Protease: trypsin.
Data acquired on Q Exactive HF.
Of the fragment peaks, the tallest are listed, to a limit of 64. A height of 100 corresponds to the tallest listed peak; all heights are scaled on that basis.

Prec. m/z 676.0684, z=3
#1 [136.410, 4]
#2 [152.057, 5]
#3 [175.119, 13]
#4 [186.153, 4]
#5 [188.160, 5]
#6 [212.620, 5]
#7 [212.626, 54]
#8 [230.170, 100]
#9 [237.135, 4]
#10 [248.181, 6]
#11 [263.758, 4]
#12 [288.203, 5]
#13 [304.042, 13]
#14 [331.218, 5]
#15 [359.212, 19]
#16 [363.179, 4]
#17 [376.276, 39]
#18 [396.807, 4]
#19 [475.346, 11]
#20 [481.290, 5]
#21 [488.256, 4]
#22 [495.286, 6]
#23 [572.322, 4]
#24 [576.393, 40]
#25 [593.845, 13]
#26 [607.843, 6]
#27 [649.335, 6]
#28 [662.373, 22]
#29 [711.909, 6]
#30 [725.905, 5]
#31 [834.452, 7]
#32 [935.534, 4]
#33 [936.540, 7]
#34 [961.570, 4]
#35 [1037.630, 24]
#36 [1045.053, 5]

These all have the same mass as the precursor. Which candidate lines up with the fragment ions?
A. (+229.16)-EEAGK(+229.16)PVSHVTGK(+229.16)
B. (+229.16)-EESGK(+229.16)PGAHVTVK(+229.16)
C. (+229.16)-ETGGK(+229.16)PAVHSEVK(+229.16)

Answer: B ((+229.16)-EESGK(+229.16)PGAHVTVK(+229.16)).

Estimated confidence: 0.99
Marked peaks: 376.276 = y1 | 475.346 = y2 | 576.393 = y3 | 1037.630 = y8 | 359.212 = b1 | 488.256 = b2 | 495.286 = b5^2 | 572.322 = b7^2 | 607.843 = b8^2 | 725.905 = b10^2 | 331.218 = a1 | 363.179 = int. PGAH | 230.170 = cleaved tag